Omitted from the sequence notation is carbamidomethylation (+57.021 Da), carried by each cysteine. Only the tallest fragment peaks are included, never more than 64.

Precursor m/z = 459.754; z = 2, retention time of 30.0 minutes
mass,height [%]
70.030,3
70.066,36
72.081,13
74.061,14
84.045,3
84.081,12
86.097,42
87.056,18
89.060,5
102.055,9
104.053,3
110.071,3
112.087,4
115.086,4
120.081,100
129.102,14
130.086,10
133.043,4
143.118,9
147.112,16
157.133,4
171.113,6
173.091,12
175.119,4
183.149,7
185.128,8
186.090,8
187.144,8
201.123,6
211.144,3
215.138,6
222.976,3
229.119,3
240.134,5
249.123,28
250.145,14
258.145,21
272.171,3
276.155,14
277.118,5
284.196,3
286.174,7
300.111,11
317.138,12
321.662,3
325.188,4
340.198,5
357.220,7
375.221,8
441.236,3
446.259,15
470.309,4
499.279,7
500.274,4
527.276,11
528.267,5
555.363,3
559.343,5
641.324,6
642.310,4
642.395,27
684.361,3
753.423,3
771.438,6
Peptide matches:
1. FESIRLPG (60%)
Measured neutral mass: 917.493 Da
Ions assigned:
173.091	y2 +PG
286.174	y3 +L
555.363	y5 +IR
642.395	y6 +S
771.438	y7 +E
277.118	b2 +FE
753.423	y7-H2O
249.123	a2
183.149	int(LP-CO)
201.123	int(SI)
211.144	int(LP)
470.309	int(SIRL)
70.066	immonium P
84.045	immonium E-H2O
86.097	immonium L/I
102.055	immonium E
112.087	immonium R-NH3
120.081	immonium F

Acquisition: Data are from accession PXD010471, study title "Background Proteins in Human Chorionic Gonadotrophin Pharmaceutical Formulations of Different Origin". The analysed material came from Homo sapiens. Peptides were produced with trypsin as the protease. Instrument: Q Exactive, HCD.